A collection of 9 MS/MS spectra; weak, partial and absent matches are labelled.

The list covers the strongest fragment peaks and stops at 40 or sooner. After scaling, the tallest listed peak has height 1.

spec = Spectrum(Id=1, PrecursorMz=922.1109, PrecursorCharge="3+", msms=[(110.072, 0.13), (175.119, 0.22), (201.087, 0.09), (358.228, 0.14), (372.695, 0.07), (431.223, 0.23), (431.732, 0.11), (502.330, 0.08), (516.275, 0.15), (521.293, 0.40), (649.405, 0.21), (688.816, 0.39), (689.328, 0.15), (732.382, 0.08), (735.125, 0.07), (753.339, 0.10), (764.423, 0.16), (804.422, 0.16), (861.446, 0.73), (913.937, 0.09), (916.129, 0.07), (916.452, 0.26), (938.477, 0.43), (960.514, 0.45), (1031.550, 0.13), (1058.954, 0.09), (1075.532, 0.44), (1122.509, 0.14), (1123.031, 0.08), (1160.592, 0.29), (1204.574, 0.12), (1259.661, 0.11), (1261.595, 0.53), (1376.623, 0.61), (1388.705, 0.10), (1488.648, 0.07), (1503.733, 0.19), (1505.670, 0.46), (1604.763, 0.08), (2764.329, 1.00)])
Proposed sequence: [TMT6plex]-QYPWGVAEVEN[Deamidated]GEHC[Propionamide]DFTILR
How sure: secure, 99%
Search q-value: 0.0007 | From protein: Septin-7 (Septin7, O55131) | Protein's organism: Mus musculus | Order not shown by the fragments: P3-W4, T18-L20
Marked peaks: prec = 2764.329; b5 = 861.446; y11 = 1376.623; y10 = 1261.595; y12 = 1505.670; b6 = 960.514; y8 = 1075.532; y7 = 938.477; b2 = 521.293; y11²⁺ = 688.816; b8 = 1160.592; y1 = 175.119; y5 = 649.405; b11 = 1503.733; y6 = 764.423; b4 = 804.422; b1 = 358.228; imm H = 110.072; b7 = 1031.550; y9 = 1204.574; b9 = 1259.661; b10 = 1388.705; y12²⁺ = 753.339; b14²⁺ = 913.937; int. AE = 201.087; y4 = 502.330; y12-NH3 = 1488.648

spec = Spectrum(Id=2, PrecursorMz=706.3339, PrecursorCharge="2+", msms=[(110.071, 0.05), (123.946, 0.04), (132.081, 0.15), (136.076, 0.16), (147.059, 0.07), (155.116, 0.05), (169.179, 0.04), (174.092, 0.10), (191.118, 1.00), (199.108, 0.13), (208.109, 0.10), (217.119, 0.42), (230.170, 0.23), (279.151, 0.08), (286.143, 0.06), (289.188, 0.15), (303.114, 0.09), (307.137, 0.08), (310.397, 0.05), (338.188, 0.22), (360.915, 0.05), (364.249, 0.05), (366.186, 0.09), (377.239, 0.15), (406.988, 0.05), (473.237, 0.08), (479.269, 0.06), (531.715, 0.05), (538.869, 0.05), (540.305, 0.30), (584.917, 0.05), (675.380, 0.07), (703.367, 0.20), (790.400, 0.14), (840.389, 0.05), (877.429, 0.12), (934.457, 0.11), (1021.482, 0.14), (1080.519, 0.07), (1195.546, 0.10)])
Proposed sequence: [TMT6plex]-FYYSSGSSSPT
How sure: secure, 99%
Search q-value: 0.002 | From protein: Claudin-11 (Cldn11, Q60771) | Protein's organism: Mus musculus | Specificity: one end was not made by the enzyme | Order not shown by the fragments: P10-T11
Marked peaks: y2 = 217.119; b2 = 540.305; tag ion = 230.170; b3 = 703.367; imm Y = 136.076; b1 = 377.239; b4 = 790.400; b7 = 1021.482; y2-H2O = 199.108; b5 = 877.429; b6 = 934.457; b9 = 1195.546; a3 = 675.380; y3-H2O = 286.143

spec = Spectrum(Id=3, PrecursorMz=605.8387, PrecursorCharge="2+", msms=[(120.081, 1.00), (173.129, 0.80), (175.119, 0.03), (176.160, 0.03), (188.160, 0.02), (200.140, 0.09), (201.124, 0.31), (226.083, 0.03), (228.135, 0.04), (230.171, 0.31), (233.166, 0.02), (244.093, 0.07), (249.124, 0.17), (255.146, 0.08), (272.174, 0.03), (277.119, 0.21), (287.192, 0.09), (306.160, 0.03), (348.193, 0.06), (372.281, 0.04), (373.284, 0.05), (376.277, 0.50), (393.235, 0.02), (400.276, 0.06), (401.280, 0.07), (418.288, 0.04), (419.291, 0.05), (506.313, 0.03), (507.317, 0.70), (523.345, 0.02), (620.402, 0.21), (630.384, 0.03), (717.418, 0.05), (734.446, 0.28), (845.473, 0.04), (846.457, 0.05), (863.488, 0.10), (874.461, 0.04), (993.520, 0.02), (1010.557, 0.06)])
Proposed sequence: SIFENLMK[TMT6plex]
How sure: secure, 99%
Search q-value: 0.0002 | Order not shown by the fragments: S1-I2
Marked peaks: imm F = 120.081; a2 = 173.129; y2 = 507.317; y1 = 376.277; tag ion = 230.171; b2 = 201.124; y4 = 734.446; int. FE = 277.119; y3 = 620.402; int. FE-CO = 249.124; y5 = 863.488; int. NL-CO = 200.140; int. EN = 244.093; y6 = 1010.557; b3 = 348.193; y4-NH3 = 717.418; y5-NH3 = 846.457; y5-H2O = 845.473; int. NL = 228.135; int. EN-H2O = 226.083

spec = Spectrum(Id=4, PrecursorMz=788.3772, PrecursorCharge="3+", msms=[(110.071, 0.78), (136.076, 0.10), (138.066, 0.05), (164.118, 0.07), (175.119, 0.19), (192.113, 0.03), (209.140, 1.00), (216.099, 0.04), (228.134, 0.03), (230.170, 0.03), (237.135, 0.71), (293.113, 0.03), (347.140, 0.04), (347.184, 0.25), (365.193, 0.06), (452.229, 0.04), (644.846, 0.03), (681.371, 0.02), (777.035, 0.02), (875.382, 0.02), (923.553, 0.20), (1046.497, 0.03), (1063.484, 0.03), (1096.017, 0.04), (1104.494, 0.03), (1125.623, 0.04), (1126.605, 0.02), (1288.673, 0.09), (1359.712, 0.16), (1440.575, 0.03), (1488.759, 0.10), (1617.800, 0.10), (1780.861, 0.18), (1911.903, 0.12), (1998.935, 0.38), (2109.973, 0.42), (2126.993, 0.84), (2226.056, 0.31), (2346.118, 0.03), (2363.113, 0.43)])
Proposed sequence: HVQSMYEEAYSDYLK[TMT6plex]DR
How sure: secure, 99%
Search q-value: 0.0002 | From protein: Tetraspanin-2 (Tspan2, Q922J6) | Protein's organism: Mus musculus | Order not shown by the fragments: S11-D12, Y13-D16
Marked peaks: a2 = 209.140; y15 = 2126.993; imm H = 110.071; b2 = 237.135; prec = 2363.113; y15-NH3 = 2109.973; y14 = 1998.935; y16 = 2226.056; b3-H2O = 347.184; y5 = 923.553; y1 = 175.119; y12 = 1780.861; y9 = 1359.712; y13 = 1911.903; y11 = 1617.800; y10 = 1488.759; imm Y = 136.076; y8 = 1288.673; b3 = 365.193; y7 = 1125.623; int. QS = 216.099; int. QSM = 347.140; b4 = 452.229; tag ion = 230.170; int. VQ = 228.134; b12 = 1440.575; y8²⁺ = 644.846; int. YE = 293.113; b7 = 875.382

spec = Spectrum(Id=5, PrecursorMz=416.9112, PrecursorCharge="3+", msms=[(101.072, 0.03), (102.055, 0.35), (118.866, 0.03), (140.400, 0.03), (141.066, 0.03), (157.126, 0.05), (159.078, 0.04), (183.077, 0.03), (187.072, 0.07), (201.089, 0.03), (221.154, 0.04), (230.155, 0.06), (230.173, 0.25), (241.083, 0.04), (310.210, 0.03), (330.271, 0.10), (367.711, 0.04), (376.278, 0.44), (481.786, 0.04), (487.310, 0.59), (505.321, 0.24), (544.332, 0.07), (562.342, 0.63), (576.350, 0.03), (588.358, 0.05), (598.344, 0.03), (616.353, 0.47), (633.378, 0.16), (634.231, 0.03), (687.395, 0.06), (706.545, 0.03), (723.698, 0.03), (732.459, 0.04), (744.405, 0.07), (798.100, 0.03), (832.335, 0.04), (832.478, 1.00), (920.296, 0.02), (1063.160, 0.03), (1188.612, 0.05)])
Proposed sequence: K[TMT6plex]EEAGEK[TMT6plex]
How sure: probable, 90%
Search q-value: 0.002 | From protein: Neurofilament heavy polypeptide (Nefh, P19246) | Protein's organism: Mus musculus | Order not shown by the fragments: K1-E2
Marked peaks: y3 = 562.342; b2 = 487.310; b3 = 616.353; y1 = 376.278; imm E = 102.055; tag ion = 230.173; y2 = 505.321; y4 = 633.378; a1 = 330.271; int. GE = 187.072; y3-H2O = 544.332; b4 = 687.395; a3 = 588.358; int. GE-CO = 159.078; b3-H2O = 598.344; int. EA-H2O = 183.077; int. EA = 201.089

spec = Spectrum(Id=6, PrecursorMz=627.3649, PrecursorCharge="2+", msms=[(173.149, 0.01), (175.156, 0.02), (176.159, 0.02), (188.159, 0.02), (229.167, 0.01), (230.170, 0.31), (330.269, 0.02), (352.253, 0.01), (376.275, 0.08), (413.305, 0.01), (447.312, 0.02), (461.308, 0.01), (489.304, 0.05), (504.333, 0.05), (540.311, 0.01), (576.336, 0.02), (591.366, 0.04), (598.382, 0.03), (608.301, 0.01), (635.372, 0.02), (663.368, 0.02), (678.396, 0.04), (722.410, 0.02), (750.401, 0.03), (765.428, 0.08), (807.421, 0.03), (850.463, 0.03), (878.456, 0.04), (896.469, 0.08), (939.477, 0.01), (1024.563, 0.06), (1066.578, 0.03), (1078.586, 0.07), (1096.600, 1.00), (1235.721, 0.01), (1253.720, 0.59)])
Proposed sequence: K[TMT6plex]MSSSGAK[TMT6plex]
How sure: probable, 85%
Runners-up: [TMT6plex]-KMSSSGAK[TMT6plex] - outside chance, 10%
These differ only in where the modification sits.
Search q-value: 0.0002 | From protein: 2',3'-cyclic-nucleotide 3'-phosphodiesterase (Cnp, P16330) | Protein's organism: Mus musculus | Order not shown by the fragments: none
Marked peaks (first sequence): prec = 1253.720; tag ion = 230.170; y6 = 765.428; y7 = 896.469; y1 = 376.275; y3 = 504.333; b2 = 489.304; y4 = 591.366; b7 = 878.456; y5 = 678.396; a7 = 850.463; b6 = 807.421; b5 = 750.401; b3 = 576.336; a1 = 330.269; y2 = 447.312; b4 = 663.368; a5 = 722.410; a4 = 635.372; a2 = 461.308

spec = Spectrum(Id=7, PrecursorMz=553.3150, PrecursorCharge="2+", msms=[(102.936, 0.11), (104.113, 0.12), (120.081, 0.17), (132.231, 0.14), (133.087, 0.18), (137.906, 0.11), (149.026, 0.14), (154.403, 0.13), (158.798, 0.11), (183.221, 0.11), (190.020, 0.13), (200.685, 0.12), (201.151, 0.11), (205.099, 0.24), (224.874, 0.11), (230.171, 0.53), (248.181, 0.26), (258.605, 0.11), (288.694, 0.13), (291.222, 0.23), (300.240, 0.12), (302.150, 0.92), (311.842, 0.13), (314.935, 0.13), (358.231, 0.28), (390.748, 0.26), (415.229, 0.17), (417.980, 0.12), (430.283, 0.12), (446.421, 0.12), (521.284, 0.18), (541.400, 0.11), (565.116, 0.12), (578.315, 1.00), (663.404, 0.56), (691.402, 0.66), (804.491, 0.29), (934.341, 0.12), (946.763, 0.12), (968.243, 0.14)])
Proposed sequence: [TMT6plex]-QYGIIPW
How sure: secure, 98%
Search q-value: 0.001 | From protein: Neuronal membrane glycoprotein M6-b (Gpm6b, P35803) | Protein's organism: Mus musculus | Specificity: one end was not made by the enzyme | Order not shown by the fragments: none
Marked peaks: b3 = 578.315; y2 = 302.150; b4 = 691.402; a4 = 663.404; tag ion = 230.171; b5 = 804.491; b1 = 358.231; y1 = 205.099; b2 = 521.284; y3 = 415.229

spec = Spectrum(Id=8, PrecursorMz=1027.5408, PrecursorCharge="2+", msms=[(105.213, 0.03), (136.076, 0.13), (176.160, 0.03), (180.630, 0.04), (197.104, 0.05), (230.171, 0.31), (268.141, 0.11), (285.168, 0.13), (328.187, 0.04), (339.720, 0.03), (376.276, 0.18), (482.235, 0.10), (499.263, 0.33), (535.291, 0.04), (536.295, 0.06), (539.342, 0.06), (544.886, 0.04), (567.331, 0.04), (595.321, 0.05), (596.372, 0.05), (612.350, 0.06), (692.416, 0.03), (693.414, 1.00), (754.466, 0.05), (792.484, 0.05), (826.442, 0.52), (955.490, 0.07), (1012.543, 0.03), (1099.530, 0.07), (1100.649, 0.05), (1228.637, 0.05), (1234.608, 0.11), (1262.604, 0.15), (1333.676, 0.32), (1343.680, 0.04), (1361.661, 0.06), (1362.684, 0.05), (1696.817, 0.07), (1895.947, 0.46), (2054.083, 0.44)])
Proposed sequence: AGRVDLVDESGYVPGYK[TMT6plex]
How sure: secure, 99%
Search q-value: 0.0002 | From protein: Tubulin polymerization-promoting protein (Tppp, Q7TQD2) | Protein's organism: Mus musculus | Order not shown by the fragments: A1-R3, V4-D5, S10-G11
Marked peaks: y4 = 693.414; b8 = 826.442; prec = 2054.083; b5 = 499.263; a13 = 1333.676; tag ion = 230.171; y1 = 376.276; b12 = 1262.604; b3 = 285.168; imm Y = 136.076; a12 = 1234.608; b3-NH3 = 268.141; b5-NH3 = 482.235; b11 = 1099.530; b9 = 955.490; y2 = 539.342; b13 = 1361.661; b6 = 612.350; y3 = 596.372; b6-NH3 = 595.321; y9 = 1228.637; y5 = 792.484; int. VDL = 328.187; y10 = 1343.680

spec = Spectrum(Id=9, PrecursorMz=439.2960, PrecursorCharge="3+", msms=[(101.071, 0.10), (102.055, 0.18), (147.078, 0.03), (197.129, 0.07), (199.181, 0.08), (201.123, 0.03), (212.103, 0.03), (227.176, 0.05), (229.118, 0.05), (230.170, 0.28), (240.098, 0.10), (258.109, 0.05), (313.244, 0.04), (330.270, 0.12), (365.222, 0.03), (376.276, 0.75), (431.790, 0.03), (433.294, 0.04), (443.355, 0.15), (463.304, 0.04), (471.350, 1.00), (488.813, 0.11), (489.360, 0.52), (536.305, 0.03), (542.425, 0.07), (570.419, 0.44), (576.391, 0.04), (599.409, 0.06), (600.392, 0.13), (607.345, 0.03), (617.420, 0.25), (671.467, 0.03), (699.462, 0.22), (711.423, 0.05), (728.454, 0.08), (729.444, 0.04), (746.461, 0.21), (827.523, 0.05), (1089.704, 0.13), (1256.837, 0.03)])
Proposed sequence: K[TMT6plex]LVEQLK[TMT6plex]
How sure: favoured, 75%
Runners-up: [TMT6plex]-KLVEQLK[TMT6plex] - outside chance, 15%; another sequence or form - outside chance, 10%
These differ only in where the modification sits.
Marked peaks (first sequence): b2 = 471.350; y1 = 376.276; y2 = 489.360; b3 = 570.419; tag ion = 230.170; y3 = 617.420; b4 = 699.462; y4 = 746.461; imm E = 102.055; a2 = 443.355; y3-NH3 = 600.392; a1 = 330.270; imm Q = 101.071; int. EQ-H2O = 240.098; y4-H2O = 728.454; a3 = 542.425; y3-H2O = 599.409; b5 = 827.523; int. VE = 229.118; int. EQ = 258.109; b2-H2O²⁺ = 227.176; prec-H2O³⁺ = 433.294; int. VE-CO = 201.123; a4 = 671.467; y4-NH3²⁺ = 365.222

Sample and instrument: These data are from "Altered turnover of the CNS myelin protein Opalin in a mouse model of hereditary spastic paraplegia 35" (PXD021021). The material is from Mus musculus. Proteolysis was carried out with trypsin. MS/MS acquired on LTQ Orbitrap Velos. Peaks come from MaxQuant's processed lists, in which most multiply charged fragments are given as 1+.